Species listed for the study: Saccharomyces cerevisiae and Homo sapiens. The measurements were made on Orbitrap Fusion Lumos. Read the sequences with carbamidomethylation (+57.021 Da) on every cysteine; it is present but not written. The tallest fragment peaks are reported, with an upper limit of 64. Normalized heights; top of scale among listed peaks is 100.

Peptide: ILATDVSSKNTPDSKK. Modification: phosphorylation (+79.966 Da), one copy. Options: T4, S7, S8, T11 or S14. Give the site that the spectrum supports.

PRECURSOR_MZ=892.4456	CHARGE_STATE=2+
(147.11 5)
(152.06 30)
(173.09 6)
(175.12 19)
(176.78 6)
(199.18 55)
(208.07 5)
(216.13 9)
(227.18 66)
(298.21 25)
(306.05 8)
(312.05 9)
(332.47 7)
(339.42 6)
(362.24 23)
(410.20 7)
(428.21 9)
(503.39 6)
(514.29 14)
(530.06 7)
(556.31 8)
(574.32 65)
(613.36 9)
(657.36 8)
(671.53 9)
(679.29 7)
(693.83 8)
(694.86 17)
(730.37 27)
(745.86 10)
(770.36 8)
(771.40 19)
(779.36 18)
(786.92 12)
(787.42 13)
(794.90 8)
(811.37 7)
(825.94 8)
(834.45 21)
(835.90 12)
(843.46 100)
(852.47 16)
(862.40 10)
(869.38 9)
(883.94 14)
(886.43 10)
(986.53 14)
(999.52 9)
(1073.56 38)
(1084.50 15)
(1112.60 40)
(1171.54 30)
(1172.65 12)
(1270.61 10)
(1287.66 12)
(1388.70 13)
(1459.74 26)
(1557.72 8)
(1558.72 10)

Supporting ion data: b8 at 787.42 and y7 at 869.38. Fit: T11, not S8. Looking at y3 at 362.24 and y5 at 574.32, the match is with T11, not with S14. A modification at T11 accounts for b8 at 787.42, y7 at 869.38 and y9 at 1084.50, whereas one at S7 does not. Modification site T11, peptide ILATDVSSKNT[+79.9663]PDSKK.

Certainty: very strong
Matched peaks: 843.46 (parent-98^2), 227.18 (b2), 574.32 (y5), 199.18 (a2), 1112.60 (b11-98), 1073.56 (y10-98), 1171.54 (y10), 730.37 (y14-98^2), 1459.74 (y14-98), 298.21 (b3), 362.24 (y3), 771.40 (y7-98), 779.36 (y14^2), 694.86 (y13-98^2), 1084.50 (y9), 514.29 (b5), 986.53 (y9-98), 883.94 (parent-17^2), 1388.70 (y13-98), 787.42 (b8), 1287.66 (y12-98), 835.90 (y15^2), 786.92 (y15-98^2), 1270.61 (y11), 1558.72 (y14 iso1), 869.38 (y7), 428.21 (internal PDSK), 613.36 (b6), 216.13 (internal SK), 1557.72 (y14), 770.36 (y14-18^2), 657.36 (y6-98), 556.31 (y5-18), 173.09 (internal AT), 147.11 (y1)